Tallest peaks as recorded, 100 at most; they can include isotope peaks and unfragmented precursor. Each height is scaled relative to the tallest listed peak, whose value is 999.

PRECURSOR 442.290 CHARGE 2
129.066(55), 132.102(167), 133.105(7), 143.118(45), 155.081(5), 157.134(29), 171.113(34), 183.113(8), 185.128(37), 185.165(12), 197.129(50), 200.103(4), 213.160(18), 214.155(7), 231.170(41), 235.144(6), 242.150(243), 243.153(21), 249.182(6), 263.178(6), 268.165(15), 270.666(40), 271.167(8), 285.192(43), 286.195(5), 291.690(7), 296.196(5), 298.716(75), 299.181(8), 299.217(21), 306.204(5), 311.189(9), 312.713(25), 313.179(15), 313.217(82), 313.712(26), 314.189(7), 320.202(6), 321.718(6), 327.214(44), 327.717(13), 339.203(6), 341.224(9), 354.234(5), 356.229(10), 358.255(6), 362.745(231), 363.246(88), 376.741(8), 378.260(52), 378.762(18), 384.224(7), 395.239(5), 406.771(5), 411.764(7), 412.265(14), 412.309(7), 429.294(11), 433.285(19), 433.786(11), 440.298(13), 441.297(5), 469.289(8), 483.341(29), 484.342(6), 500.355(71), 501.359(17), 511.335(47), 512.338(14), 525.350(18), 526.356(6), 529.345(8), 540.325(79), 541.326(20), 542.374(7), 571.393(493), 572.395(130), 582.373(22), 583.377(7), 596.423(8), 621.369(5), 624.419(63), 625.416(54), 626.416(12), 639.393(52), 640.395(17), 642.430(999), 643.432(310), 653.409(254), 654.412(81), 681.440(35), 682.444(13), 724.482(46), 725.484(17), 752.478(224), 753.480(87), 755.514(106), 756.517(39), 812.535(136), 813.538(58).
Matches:
1. AGLAARLVL 99%
PTMs: none
Elemental formula: C40H74N12O10
Monoisotopic mass: 882.5651 Da
Order not fixed by the main ion series: none
Explained peaks:
- 129.07: b2
- 132.10: y1
- 133.11: y1 isotope
- 143.12: int GL-CO
- 157.13: int LA-CO
- 171.11: int GL
- 185.13: int LA
- 213.16: y2-H2O
- 214.16: a3
- 231.17: y2
- 242.15: b3
- 243.15: b3 isotope
- 270.67: b6++
- 271.17: b6++ isotope
- 299.18: int AAR
- 321.72: y6++
- 356.23: a5
- 376.74: b8++
- 378.26: y7++
- 378.76: y7++ isotope
- 384.22: b5
- 406.77: y8++
- 412.27: int LAAR
- 433.29: prec-H2O++
- 433.79: prec-H2O++ isotope
- 440.30: int ARLV
- 441.30: int ARLV isotope
- 500.36: y4
- 501.36: y4 isotope
- 540.33: b6
- 541.33: b6 isotope
- 571.39: y5
- 572.40: y5 isotope
- 625.42: a7
- 626.42: a7 isotope
- 642.43: y6
- 643.43: y6 isotope
- 653.41: b7
- 654.41: b7 isotope
- 724.48: a8
- 725.48: a8 isotope
- 752.48: b8
- 753.48: b8 isotope
- 755.51: y7
- 756.52: y7 isotope
- 812.54: y8
- 813.54: y8 isotope

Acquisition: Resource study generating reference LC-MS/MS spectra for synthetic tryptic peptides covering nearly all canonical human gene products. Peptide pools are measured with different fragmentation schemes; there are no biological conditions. Recorded for this sample: run type: standard. The peptide ions were fragmented by HCD. Sample: chemically synthesised peptides.